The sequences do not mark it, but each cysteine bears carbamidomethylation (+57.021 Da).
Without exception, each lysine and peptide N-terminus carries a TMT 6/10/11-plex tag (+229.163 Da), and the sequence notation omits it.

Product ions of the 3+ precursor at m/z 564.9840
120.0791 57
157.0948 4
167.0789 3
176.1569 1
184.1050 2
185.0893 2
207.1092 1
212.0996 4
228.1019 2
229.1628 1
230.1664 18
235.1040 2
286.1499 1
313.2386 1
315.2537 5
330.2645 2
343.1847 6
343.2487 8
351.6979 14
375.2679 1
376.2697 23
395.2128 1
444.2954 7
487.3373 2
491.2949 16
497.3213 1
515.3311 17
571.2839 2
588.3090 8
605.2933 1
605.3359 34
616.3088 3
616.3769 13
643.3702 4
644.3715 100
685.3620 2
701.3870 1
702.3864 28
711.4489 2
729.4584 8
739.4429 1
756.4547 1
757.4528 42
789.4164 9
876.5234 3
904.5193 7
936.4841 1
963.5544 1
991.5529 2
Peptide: ITAEIFSPNDK (0.99)
Mods: only the fixed ones
Theoretical neutral mass: 1691.9500 Da
Error: -11.7 ppm
Explained intensity: 95%
Bond coverage: 10 of 10
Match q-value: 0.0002
Protein match: Oxysterol-binding protein-related protein 9 (Osbpl9, A2A8Z1)
Residues: 605-615
Species: Mus musculus
Residues the ladder does not order: none
Peak labels: 120.0791: F immonium; 157.0948: internal SP-CO; 167.0789: internal SP-H2O; 184.1050: internal PN-CO; 185.0893: internal SP; 207.1092: internal FS-CO; 212.0996: internal PN; 230.1664: tag ion; 235.1040: internal FS; 315.2537: a1; 343.1847: y4-NH3++; 343.2487: b1; 351.6979: y4++; 376.2697: y1; 395.2128: y5++; 444.2954: b2; 487.3373: a3; 491.2949: y2; 497.3213: b3-H2O; 515.3311: b3; 588.3090: y3-NH3; 605.3359: y3; 616.3769: a4; 644.3715: b4; 685.3620: y4-NH3; 702.3864: y4; 729.4584: a5; 739.4429: b5-H2O; 757.4528: b5; 789.4164: y5; 876.5234: a6; 904.5193: b6; 936.4841: y6; 963.5544: a7; 991.5529: b7

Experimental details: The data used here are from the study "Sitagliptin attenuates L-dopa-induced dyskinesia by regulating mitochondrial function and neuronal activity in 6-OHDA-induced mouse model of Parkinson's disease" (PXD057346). Sample species: Mus musculus. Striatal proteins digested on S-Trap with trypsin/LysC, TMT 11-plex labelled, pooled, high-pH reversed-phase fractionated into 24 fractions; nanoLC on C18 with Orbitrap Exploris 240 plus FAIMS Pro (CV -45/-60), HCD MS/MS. The sample: run type: fraction series; material: striatum; mixed conditions: vehicle + L-dopa and sitagliptin + L-dopa; fraction: fraction 05. Protease used: trypsin. The instrument in this experiment was Orbitrap Exploris 240; ions were fragmented by HCD.